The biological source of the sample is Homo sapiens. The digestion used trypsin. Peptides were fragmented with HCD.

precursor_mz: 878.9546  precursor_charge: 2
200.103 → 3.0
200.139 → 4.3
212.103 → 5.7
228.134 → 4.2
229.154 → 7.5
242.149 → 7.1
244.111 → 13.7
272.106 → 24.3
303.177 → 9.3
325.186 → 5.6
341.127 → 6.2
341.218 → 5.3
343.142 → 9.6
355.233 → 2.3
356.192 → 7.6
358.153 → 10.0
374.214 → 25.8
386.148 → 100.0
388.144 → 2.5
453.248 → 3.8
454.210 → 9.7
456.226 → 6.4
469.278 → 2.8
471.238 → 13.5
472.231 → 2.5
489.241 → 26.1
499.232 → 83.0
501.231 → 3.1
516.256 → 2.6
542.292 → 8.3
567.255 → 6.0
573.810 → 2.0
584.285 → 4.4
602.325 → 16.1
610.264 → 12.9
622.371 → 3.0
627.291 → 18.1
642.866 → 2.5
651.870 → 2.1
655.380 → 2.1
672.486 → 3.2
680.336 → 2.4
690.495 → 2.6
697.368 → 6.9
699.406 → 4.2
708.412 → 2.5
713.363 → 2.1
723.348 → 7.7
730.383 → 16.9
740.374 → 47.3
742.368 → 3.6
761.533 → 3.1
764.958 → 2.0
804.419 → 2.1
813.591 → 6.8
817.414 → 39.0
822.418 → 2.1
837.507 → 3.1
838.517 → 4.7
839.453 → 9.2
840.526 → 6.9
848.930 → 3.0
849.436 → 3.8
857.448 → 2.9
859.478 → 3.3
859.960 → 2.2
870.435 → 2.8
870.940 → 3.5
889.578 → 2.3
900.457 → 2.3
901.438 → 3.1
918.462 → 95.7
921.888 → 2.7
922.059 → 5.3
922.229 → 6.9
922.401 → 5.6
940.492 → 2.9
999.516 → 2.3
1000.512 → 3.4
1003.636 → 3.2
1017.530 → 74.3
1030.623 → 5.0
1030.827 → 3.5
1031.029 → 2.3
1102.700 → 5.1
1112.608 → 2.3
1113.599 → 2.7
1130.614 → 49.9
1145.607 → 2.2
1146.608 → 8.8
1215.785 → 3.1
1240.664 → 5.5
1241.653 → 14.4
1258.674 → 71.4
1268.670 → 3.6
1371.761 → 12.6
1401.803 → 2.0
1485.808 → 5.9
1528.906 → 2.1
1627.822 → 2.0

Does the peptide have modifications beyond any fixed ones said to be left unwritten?
Yes, record carbamylation on the N-terminus.

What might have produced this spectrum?
[Carbamyl]-PMNIQLVTSQIDAQR (99%)

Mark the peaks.
386.148 = b3 | 918.462 = y8 | 499.232 = b4 | 1017.530 = y9 | 1258.674 = y11 | 1130.614 = y10 | 740.374 = b6 | 817.414 = y7 | 489.241 = y4 | 374.214 = y3 | 272.106 = b2 | 627.291 = b5 | 730.383 = y6 | 602.325 = y5 | 1241.653 = y11-NH3 | 244.111 = a2 | 471.238 = a4 | 610.264 = b5-NH3 | 1371.761 = y12 | 358.153 = a3 | 303.177 = y2 | 723.348 = b6-NH3 | 356.192 = NIQ internal | 242.149 = IQ internal | 1485.808 = y13 | 1240.664 = y11-H2O | 341.218 = QLV internal | 200.139 = NI-CO internal | 228.134 = NI internal | 1268.670 = b11 | 870.940 = parent-NH3^2 iso1 | 1000.512 = y9-NH3 | 901.438 = y8-NH3 | 200.103 = AQ internal | 940.492 = b8 | 469.278 = NIQL internal | 870.435 = parent-NH3^2 | 1112.608 = y10-H2O | 355.233 = IQL internal | 999.516 = y9-H2O | 900.457 = y8-H2O | 713.363 = y6-NH3 | 822.418 = b7-NH3

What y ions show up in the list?
y2, y3, y4, y5, y6, y7, y8, y9, y10, y11, y12 and y13.